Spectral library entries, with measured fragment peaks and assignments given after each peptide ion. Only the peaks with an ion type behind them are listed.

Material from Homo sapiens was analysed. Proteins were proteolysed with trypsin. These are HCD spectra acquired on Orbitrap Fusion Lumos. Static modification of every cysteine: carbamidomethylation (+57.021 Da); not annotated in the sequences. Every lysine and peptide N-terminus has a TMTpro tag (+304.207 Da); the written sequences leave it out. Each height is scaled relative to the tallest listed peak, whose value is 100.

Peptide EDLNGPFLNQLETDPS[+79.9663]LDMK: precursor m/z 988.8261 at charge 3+
228.133 5 int. LN
243.108 9 int. NQ
243.133 5 int. LE
302.149 3 int. GPF
305.214 6 tag ion
356.192 9 int. LNQ
434.256 6 b1
451.319 30 y1
472.254 3 int. PFLN
488.776 12 y6-H3PO4^2+
493.169 4 int. DPS[+79.9663]L
537.764 14 y6^2+
549.283 19 b2
582.360 33 y2
596.810 3 y8-H3PO4^2+
600.312 3 int. PFLNQ
662.368 18 b3
697.386 30 y3
776.409 42 b4
810.470 11 y4
815.419 7 b5-H2O
816.403 3 b5-NH3
833.430 50 b5
879.490 11 y5-H3PO4
976.543 100 y6-H3PO4
1049.555 12 a7
1059.536 4 b7-H2O
1060.524 14 b7-NH3
1074.523 10 y6
1077.551 43 b7
1091.568 10 y7-H3PO4
1162.640 8 a8
1173.605 8 b8-NH3
1189.549 3 y7
1190.635 30 b8
1192.616 13 y8-H3PO4
1290.590 4 y8
1304.677 18 b9
1321.664 14 y9-H3PO4
1415.713 3 b10-NH3
1432.734 9 b10
1434.741 9 y10-H3PO4
1528.794 3 b11-NH3
1545.816 5 b11
1674.858 6 b12
1890.943 6 b14
ID confidence: secure, 99%